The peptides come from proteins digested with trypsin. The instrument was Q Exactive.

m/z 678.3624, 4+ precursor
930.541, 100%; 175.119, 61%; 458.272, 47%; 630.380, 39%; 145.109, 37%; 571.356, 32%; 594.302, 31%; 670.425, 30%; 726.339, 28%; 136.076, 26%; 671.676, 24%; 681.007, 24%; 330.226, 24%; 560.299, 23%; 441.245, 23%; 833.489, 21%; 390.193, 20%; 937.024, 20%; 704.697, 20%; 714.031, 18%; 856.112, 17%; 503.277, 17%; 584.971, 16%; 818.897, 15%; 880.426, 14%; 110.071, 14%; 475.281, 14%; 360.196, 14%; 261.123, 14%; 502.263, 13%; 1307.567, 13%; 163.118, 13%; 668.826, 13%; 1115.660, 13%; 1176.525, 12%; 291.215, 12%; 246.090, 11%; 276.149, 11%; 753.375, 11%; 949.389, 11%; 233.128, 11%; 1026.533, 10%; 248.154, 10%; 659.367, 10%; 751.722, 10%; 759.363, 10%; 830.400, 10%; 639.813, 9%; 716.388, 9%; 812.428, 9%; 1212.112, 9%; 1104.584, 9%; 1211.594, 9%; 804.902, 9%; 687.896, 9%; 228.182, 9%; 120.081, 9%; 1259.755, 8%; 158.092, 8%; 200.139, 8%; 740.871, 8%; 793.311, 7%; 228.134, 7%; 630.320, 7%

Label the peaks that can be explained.
175.119 is y(1), 458.272 is y(4), 571.356 is y(5), 670.425 is y(6), 833.489 is y(7), 930.541 is y(8), 1259.755 is y(10), 630.380 is y(10)^2, 687.896 is y(11)^2, 1026.533 is y(17)^2, 1104.584 is y(19)^2, 812.428 is y(21)^3, 276.149 is b(1), 390.193 is b(2), 503.277 is b(3), 560.299 is b(4), 659.367 is b(5), 716.388 is b(6), 668.826 is b(11)^2, 726.339 is b(12)^2, 594.302 is b(14)^3, 681.007 is b(16)^3, 714.031 is b(17)^3, 751.722 is b(18)^3, 158.092 is y(1)-17, 441.245 is y(4)-17, 248.154 is a(1), 475.281 is a(3), 200.139 is internal NL-28, 228.134 is internal NL, 233.128 is internal PY-28, 261.123 is internal PY, 330.226 is internal GK[+144.1021], 136.076 is imm. Y, 145.109 is cleaved tag

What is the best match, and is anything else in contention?
[+144.1021]-MNLGVGAYRDDN[+0.9840]GK[+144.1021]PYVLPSVR (confidence 99%)

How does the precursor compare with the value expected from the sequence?
With a calculated m/z of 678.3611, the error comes to +1.9 ppm.

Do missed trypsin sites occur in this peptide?
1, C-terminal to R9.

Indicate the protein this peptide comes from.
Aspartate aminotransferase, mitochondrial (Got2, P05202), residues 60 to 81.

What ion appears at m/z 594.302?
Peak m/z 594.302 -> b(14)^3: the first 14 residues (MNLGVGAYRDDNGK), charge 3+.